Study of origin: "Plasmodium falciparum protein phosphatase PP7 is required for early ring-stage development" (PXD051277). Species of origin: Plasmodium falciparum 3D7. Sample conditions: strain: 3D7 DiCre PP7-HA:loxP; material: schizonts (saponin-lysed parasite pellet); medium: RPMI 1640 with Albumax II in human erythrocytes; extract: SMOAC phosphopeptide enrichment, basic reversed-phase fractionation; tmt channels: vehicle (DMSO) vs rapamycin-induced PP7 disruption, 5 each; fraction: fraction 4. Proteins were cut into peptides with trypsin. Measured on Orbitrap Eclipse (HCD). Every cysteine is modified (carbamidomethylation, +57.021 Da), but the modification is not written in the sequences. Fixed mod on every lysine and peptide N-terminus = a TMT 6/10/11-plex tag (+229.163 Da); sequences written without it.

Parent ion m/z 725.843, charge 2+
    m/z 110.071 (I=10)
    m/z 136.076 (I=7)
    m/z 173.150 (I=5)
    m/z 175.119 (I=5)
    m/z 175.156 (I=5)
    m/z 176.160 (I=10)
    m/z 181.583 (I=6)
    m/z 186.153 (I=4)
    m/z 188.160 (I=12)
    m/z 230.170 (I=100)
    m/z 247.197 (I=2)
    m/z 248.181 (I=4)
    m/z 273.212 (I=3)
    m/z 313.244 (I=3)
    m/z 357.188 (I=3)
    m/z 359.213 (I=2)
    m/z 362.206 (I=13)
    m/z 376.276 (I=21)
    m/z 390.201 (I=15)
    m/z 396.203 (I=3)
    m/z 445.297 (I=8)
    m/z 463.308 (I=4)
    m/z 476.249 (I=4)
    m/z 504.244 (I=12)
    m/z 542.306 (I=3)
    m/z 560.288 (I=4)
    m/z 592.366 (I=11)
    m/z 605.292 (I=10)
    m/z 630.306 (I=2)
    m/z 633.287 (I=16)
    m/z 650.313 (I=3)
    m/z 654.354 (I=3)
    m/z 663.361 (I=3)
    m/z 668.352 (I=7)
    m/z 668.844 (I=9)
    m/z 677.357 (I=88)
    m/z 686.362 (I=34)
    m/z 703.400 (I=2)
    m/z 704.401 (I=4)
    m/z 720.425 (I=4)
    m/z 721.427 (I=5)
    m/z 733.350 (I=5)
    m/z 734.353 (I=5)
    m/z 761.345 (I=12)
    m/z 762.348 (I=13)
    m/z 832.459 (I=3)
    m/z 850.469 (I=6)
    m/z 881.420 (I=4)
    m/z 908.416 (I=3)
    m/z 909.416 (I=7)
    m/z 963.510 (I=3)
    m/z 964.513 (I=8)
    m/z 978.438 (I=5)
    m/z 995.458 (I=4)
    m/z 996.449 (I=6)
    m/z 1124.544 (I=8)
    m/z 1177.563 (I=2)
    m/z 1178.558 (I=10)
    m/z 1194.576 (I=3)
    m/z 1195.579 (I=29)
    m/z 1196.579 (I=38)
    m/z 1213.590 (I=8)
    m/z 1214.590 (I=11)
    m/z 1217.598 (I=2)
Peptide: CNEQFS(ph)K [0.99]
Matched intensity: 35%
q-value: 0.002
Protein's organism: Plasmodium falciparum
Neutral mass: 1449.671 Da
Residues the ladder does not order: none
Peak labels:
ion	m/z
whole tag	230.170
a1	362.206
y1	376.276
b1	390.201
y2-H3PO4	445.297
a2	476.249
b2	504.244
y3-H3PO4	592.366
a3	605.292
b3	633.287
y4-H3PO4	720.425
a4	733.350
b4	761.345
b5	908.416
y6-H3PO4	963.510